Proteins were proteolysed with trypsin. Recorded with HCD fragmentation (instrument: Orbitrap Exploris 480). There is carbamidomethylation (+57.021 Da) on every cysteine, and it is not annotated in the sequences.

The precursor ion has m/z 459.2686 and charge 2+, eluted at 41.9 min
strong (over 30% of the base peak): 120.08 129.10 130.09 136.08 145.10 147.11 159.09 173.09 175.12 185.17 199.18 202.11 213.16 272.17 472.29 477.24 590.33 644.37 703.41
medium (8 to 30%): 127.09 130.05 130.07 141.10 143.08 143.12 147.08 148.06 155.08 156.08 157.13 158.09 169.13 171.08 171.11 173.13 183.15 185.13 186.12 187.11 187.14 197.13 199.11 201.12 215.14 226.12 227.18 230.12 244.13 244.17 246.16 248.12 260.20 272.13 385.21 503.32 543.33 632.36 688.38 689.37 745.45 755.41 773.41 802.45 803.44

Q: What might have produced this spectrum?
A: TALEAALTK, probability 0.98

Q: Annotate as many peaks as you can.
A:
129.10 → y1-H2O
130.09 → y1-NH3
145.10 → a2
147.11 → y1
155.08 → b2-H2O
173.09 → b2
503.32 → y5
632.36 → y6
745.45 → y7

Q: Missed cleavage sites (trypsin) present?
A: Count: 0.

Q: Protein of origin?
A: SRP54-type proteins GTP-binding domain-containing protein (SEUCBS140593_009565, A0ABP0CYM0, Sporothrix eucalyptigena), residues 431 to 439; the same sequence is also encoded elsewhere (other genes: 2).

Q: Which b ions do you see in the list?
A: b2.

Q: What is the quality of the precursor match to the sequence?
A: By calculation the m/z is 459.2687, which means an error of -0.3 ppm.